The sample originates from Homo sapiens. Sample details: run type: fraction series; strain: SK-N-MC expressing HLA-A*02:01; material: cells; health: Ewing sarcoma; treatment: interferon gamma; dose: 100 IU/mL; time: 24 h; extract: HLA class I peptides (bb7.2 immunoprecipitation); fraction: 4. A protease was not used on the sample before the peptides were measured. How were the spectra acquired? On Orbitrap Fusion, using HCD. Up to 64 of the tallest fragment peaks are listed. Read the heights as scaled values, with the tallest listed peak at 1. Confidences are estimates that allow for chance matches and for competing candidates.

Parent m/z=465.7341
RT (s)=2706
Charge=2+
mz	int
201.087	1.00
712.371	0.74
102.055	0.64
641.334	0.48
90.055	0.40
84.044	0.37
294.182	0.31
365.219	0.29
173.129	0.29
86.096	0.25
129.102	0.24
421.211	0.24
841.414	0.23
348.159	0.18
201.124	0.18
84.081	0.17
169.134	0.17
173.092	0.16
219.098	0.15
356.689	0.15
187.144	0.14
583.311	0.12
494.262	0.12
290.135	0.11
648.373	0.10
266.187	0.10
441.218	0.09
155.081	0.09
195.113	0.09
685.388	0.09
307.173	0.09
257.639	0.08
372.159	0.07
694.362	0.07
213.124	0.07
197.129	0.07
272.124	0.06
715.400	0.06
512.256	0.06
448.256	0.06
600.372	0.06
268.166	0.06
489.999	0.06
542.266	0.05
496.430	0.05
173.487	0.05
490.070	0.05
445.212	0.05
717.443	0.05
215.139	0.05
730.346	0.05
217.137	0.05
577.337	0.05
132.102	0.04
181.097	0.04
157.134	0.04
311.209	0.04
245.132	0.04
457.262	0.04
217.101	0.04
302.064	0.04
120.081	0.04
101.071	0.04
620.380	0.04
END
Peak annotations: 84.044 is imm(E-H2O); 90.055 is y1; 102.055 is imm(E); 169.134 is internal PV-CO; 173.129 is a2; 195.113 is internal PP; 197.129 is internal PV; 201.087 is y2-H2O; 201.124 is b2; 219.098 is y2; 268.166 is internal PVA; 272.124 is y3-H2O; 290.135 is y3; 294.182 is internal PPV; 348.159 is b3; 365.219 is internal PPVA; 441.218 is internal VM[Oxidation]PP; 445.212 is b4; 494.262 is internal PPVAE; 542.266 is b5; 577.337 is b6-CH4SO; 583.311 is y6; 641.334 is b6; 648.373 is b7-CH4SO; 694.362 is b7-H2O; 712.371 is b7; 730.346 is y7; 841.414 is b8
ID: TVM[Oxidation]PPVAEA 0.99
Modified residues: oxidation on M3; Elemental formula: C40H67N9O14S; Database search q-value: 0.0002; Protein's organism: Homo sapiens; Measured neutral mass: 929.454 Da